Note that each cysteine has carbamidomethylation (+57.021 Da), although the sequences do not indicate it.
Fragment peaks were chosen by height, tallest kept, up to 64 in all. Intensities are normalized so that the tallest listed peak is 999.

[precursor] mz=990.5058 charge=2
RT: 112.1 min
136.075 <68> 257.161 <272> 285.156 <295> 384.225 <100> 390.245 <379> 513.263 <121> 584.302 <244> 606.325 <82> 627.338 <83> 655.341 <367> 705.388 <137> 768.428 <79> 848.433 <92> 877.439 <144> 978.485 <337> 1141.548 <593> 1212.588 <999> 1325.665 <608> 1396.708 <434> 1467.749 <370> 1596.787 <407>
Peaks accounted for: imm. Y = 136.075, a4 = 257.161, b4 = 285.156, b5 = 384.225, y3 = 390.245, b6 = 513.263, b7 = 584.302, y5 = 606.325, b8 = 655.341, y6 = 705.388, b9 = 768.428, y16^2 = 848.433, y8 = 877.439, y9 = 978.485, y10 = 1141.548, y11 = 1212.588, y12 = 1325.665, y13 = 1396.708, y14 = 1467.749, y15 = 1596.787
Top candidate: AGGVVEAAIAYTGDVTDKSR (0.99)
Molecular formula: C84H138N24O31
Error: +0.5 ppm
Bonds covered: 12 of 19
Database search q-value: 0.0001
Precursor neutral mass: 1978.997 Da

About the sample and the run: organism=Caenorhabditis elegans. Experimental condition: material: whole animals, neuronal proteins labelled by TurboID; genotype: pkc-1(nj3) loss of function; pan-neuronal TurboID; time: young adult; extract: streptavidin-enriched proteins, total peptides. Proteolytic enzyme: trypsin. Run on Q Exactive HF, fragmented with HCD.